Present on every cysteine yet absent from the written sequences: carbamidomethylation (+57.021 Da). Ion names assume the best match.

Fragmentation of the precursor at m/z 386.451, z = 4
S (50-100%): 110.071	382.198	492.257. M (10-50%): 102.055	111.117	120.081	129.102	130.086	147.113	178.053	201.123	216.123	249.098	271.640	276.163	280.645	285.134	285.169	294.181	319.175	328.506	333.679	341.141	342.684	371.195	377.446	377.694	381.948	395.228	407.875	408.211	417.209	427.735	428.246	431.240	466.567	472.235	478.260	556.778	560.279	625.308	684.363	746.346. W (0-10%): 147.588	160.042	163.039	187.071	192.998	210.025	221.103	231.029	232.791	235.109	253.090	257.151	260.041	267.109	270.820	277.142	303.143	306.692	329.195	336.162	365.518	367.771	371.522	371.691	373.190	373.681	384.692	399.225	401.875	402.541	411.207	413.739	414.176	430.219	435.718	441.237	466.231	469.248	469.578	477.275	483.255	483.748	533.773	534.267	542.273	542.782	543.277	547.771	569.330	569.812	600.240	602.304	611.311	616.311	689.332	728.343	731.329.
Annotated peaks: 147.11 -> y1 +K | 294.18 -> y2 +F | 431.24 -> y3 +H | 216.12 -> y3++ | 560.28 -> y4 +E | 280.65 -> y4++ | 689.33 -> y5 +E | 746.35 -> y6 +G | 373.68 -> y6++ | 430.22 -> y7++ +L | 469.25 -> y11+++ | 147.59 -> b2++ +HR | 441.24 -> b3 +F | 569.33 -> b4 +K | 285.17 -> b4++ | 684.36 -> b5 +D | 342.68 -> b5++ | 399.23 -> b6++ +L | 427.74 -> b7++ +G | 492.26 -> b8++ +E | 328.51 -> b8+++ | 556.78 -> b9++ +E | 371.52 -> b9+++ | 625.31 -> b10++ +H | 417.21 -> b10+++ | 466.23 -> b11+++ +F | 129.10 -> y1-H2O | 130.09 -> y1-NH3 | 542.27 -> y4-H2O | 271.64 -> y4-H2O++ | 336.16 -> y5-H2O++ | 728.34 -> y6-H2O | 542.78 -> y9-H2O++ | 277.14 -> b2-NH3 | 276.16 -> b4-H2O++ | 333.68 -> b5-H2O++ | 483.26 -> b8-H2O++ | 483.75 -> b8-NH3++ | 547.77 -> b9-H2O++ | 381.95 -> precursor-H2O++++ | 382.20 -> precursor-NH3++++ | 187.07 -> internal-GE | 249.10 -> internal-EH-H2O | 267.11 -> internal-EH | 285.13 -> internal-HF | 414.18 -> internal-EHF | 102.06 -> immonium E | 110.07 -> immonium H | 120.08 -> immonium F | 466.57 -> b11+++ isotope
Call: HRFKDLGEEHFK
Reliability: 0.99
PTMs: none
Chemical formula: C70H103N21O19
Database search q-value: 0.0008
Protein match: Albumin (ALB, P02769)
Location: 33-44
Species: Bos taurus
Neutral mass: 1541.775 Da
Order not shown by the fragments: none

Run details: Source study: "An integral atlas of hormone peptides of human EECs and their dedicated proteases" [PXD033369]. In terms of species, the sample is from Homo sapiens. No protease was used to prepare these peptides. Recorded on Orbitrap Exploris 480.